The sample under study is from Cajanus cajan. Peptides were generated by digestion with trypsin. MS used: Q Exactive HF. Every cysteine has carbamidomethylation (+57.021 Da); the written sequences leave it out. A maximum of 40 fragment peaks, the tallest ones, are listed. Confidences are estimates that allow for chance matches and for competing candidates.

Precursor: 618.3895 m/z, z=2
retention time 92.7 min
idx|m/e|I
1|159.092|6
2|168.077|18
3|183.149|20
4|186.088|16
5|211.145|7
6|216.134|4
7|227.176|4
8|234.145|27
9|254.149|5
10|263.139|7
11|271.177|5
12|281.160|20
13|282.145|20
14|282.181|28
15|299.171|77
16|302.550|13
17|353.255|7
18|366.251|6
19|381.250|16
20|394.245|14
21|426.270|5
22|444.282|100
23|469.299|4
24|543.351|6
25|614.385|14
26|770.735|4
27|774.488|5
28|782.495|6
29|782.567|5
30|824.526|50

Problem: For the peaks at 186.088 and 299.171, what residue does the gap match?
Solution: It works out to 113.083, which fits leucine or isoleucine (L/I) (residue mass 113.084).

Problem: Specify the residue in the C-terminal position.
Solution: Residue: lysine (K).

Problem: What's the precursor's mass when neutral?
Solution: Computed: 1234.764 Da. Method: (m/z − 1.00728) × 2.

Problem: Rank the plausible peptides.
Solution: QGLIPLAVPLSK
Posterior probability: 0.99

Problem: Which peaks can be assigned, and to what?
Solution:
mz,ion
168.077,b2-H2O
183.149,int(IP-CO)
186.088,b2
211.145,int(IP)
216.134,y2-H2O
227.176,int(LI)
234.145,y2
271.177,a3
281.160,b3-H2O
282.145,b3-NH3
282.181,int(PLA)
299.171,b3
381.250,int(GLIP)
394.245,b4-H2O
426.270,y4-H2O
444.282,y4
543.351,y5
614.385,y6
774.488,b8-H2O
824.526,y8

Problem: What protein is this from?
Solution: Cyclin delta-3 (KK1_013136, A0A151TID8), residues 77 to 88.